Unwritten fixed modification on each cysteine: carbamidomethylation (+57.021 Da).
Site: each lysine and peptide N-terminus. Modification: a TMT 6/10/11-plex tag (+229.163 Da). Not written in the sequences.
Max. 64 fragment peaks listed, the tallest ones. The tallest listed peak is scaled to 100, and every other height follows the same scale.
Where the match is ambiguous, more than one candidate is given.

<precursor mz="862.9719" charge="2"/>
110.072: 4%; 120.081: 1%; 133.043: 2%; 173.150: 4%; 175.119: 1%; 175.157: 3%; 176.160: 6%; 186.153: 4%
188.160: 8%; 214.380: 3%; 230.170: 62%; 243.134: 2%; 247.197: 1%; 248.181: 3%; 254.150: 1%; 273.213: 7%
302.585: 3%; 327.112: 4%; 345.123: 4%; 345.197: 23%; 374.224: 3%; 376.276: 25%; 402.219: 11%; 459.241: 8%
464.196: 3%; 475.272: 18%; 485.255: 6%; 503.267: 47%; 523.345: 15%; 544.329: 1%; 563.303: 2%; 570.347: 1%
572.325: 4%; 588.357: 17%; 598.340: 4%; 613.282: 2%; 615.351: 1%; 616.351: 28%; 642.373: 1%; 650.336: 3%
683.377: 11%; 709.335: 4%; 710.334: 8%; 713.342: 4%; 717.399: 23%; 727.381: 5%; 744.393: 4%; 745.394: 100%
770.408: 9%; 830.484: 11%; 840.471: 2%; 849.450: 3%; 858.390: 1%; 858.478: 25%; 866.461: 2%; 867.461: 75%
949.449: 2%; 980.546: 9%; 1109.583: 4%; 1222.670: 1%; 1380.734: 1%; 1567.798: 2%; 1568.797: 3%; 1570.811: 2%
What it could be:
  DGTIEIPSCFK - high, 99%
Modified residues: only the fixed ones
Molecular formula: C71[13C]8H127N15[15N]2O23S
Theoretical neutral mass: 1723.9221 Da
Error: +4.2 ppm
Share of listed intensity explained: 84%
Cleavages seen: 10 of 10
Order not fixed by the main ion series: none
Annotation: immonium F at 120.081, immonium C(cam) at 133.043, whole tag at 230.170, int IE at 243.134, int PSC-H2O at 327.112, int PSC at 345.123, b1 at 345.197, a2 at 374.224, y1 at 376.276, b2 at 402.219, a3 at 475.272, b3-H2O at 485.255, b3 at 503.267, y2 at 523.345, a4 at 588.357, b4-H2O at 598.340, b4 at 616.351, y3 at 683.377, a5 at 717.399, b5-H2O at 727.381, b5 at 745.394, y4 at 770.408, a6 at 830.484, b6-H2O at 840.471, y5-H2O at 849.450, b6 at 858.478, y5 at 867.461, y6 at 980.546, y7 at 1109.583, y8 at 1222.670, y10 at 1380.734

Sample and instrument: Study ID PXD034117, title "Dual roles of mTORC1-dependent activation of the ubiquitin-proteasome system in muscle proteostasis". The sample comes from Mus musculus. Sample conditions: material: skeletal muscle. Digested with trypsin. Instrument of acquisition: Q Exactive HF.